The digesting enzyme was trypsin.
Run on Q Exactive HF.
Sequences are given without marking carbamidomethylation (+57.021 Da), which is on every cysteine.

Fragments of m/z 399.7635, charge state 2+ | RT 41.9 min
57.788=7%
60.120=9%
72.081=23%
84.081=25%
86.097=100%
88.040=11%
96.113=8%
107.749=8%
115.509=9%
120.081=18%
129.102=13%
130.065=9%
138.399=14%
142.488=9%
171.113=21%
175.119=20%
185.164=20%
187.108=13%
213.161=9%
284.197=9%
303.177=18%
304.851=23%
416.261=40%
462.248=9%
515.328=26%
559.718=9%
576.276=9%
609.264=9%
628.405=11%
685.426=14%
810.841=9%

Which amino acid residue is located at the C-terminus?
It is arginine (R).

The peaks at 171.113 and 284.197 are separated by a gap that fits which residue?
The spacing comes out at 113.084. That corresponds to leucine or isoleucine (L/I), residue mass 113.084.

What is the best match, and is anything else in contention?
- LGLVIAGR 99%

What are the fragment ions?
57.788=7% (unassigned)
60.120=9% (unassigned)
72.081=23% (V immonium)
84.081=25% (unassigned)
86.097=100% (L/I immonium)
88.040=11% (unassigned)
96.113=8% (unassigned)
107.749=8% (unassigned)
115.509=9% (unassigned)
120.081=18% (unassigned)
129.102=13% (unassigned)
130.065=9% (unassigned)
138.399=14% (unassigned)
142.488=9% (unassigned)
171.113=21% (b2)
175.119=20% (y1)
185.164=20% (int. LV-CO)
187.108=13% (unassigned)
213.161=9% (int. LV)
284.197=9% (b3)
303.177=18% (y3)
304.851=23% (unassigned)
416.261=40% (y4)
462.248=9% (unassigned)
515.328=26% (y5)
559.718=9% (unassigned)
576.276=9% (unassigned)
609.264=9% (unassigned)
628.405=11% (unassigned)
685.426=14% (unassigned)
810.841=9% (unassigned)

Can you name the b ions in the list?
b2 and b3.

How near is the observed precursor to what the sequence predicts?
The theoretical value, m/z 399.7634, yields a relative error of +0.2 ppm.

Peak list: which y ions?
y1, y3, y4 and y5.